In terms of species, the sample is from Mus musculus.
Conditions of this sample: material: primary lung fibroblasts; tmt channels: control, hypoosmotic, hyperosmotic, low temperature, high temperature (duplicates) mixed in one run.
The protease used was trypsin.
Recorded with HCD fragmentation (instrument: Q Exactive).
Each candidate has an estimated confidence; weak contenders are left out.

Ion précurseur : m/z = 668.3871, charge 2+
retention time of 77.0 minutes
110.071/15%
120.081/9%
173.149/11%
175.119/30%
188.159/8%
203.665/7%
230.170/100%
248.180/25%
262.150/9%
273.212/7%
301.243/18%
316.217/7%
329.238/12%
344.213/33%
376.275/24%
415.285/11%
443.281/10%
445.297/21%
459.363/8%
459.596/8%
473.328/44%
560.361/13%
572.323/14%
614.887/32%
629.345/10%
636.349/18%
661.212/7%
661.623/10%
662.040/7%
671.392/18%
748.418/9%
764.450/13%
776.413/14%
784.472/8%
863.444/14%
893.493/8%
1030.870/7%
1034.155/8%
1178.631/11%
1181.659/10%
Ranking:
  (tmt)-NVEGFSPK(tmt) (0.99)
Calculated mass: 1334.7600 Da; Precursor error: -0.3 ppm; Matched intensity: 51%; Bonds covered: 7 of 7; Source protein: CCA tRNA nucleotidyltransferase 1, mitochondrial (Trnt1, Q8K1J6); Taxon: Mus musculus; Precursor neutral mass: 1334.760 Da
Fragment matches: tag ion = 230.17, y2 = 473.33, b1 = 344.21, y1 = 376.28, b3 = 572.32, b6 = 863.44, b5 = 776.41, y5 = 764.45, y3 = 560.36, a2 = 415.29, b2 = 443.28, b4 = 629.35, immonium F = 120.08, a5 = 748.42, y6 = 893.49, a1 = 316.22